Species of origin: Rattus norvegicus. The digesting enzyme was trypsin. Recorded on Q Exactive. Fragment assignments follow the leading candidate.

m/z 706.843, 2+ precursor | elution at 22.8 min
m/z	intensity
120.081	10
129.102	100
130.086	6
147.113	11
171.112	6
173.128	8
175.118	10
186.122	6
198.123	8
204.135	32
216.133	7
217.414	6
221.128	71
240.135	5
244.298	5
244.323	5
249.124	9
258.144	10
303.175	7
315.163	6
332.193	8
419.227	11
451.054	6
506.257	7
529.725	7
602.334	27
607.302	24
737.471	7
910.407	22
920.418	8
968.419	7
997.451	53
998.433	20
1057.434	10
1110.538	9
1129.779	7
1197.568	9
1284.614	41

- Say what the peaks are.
  129.102,y1-H2O
130.086,y1-NH3
147.113,y1
186.122,y2-H2O
198.123,b2-H2O
204.135,y2
216.133,b2
315.163,y3-NH3
332.193,y3
419.227,y4
506.257,y5
607.302,y6
910.407,y9
997.451,y10
1110.538,y11
1197.568,y12
1284.614,y13

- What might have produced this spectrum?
  KSSLSSSETSSQGK, firm

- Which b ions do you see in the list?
  b2.

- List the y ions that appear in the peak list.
  y1, y2, y3, y4, y5, y6, y9, y10, y11, y12 and y13.

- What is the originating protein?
  Enoyl-CoA delta isomerase 2 (Eci3, A0A0G2K277), residues 78 to 91 (not unique: other genes encoding it, 1).